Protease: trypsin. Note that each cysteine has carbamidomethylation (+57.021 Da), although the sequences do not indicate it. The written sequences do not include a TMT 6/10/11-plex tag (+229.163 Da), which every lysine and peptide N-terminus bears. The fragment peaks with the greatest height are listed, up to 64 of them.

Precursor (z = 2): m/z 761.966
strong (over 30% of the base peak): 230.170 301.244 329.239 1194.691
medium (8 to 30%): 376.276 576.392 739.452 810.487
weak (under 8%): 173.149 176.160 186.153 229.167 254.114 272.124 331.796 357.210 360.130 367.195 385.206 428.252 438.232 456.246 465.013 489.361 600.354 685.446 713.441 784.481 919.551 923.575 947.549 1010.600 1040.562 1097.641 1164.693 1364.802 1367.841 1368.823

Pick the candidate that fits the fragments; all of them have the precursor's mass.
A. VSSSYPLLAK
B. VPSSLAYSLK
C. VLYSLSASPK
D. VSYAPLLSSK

VPSSLAYSLK, listed as B.

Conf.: very high
Peak annotations: 230.17: intact tag, 254.11: int. PSS-18, 272.12: int. PSS, 301.24: a1, 329.24: b1, 376.28: y1, 385.21: int. PSSL, 456.25: int. PSSLA, 489.36: y2, 576.39: y3, 600.35: b4, 685.45: a5, 713.44: b5, 739.45: y4, 784.48: b6, 810.49: y5, 919.55: a7, 923.58: y6, 947.55: b7, 1010.60: y7, 1097.64: y8, 1194.69: y9